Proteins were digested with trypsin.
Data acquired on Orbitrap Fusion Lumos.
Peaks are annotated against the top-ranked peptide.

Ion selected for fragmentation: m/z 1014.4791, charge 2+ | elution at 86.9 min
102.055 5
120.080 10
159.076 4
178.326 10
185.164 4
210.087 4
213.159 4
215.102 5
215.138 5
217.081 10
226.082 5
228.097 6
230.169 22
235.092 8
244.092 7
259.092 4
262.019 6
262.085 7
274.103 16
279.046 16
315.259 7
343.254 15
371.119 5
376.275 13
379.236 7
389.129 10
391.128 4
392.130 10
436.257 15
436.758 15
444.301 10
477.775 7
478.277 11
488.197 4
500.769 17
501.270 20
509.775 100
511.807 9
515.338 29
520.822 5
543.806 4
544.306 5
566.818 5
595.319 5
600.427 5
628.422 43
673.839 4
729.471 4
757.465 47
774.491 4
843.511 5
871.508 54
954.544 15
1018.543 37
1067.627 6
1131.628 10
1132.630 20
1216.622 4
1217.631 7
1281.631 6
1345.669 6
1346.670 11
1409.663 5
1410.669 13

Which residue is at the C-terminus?
It is aspartate (D).

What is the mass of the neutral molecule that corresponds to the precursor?
2026.944 Da, calculated as (m/z − 1.00728) × 2.

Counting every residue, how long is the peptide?
16 amino acid residues.

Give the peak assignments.
235.092 y2 +TD, 343.254 b1 +[TMT6plex]-I, 444.301 b2 +T, 515.338 b3 +A, 628.422 b4 +L, 757.465 b5 +E, 871.508 b6 +N, 1018.543 b7 +M[Oxidation], 1131.628 b8 +L, 1409.663 b10 +C[Methylthio]E, 217.081 y2-H2O, 274.103 y3-H2O, 389.129 y4-H2O, 488.197 y5-H2O, 954.544 b7-CH4SO, 1067.627 b8-CH4SO, 1216.622 b9-CH4SO, 1345.669 b10-CH4SO, 315.259 a1, 600.427 a4, 729.471 a5, 843.511 a6, 391.128 int. ENM[Oxidation], 392.130 int. LC[Methylthio]E, 102.055 Imm-E, 230.169 tag ion

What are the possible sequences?
[TMT6plex]-ITALENM[Oxidation]LC[Methylthio]ELVDGTD
Est. probability: 0.99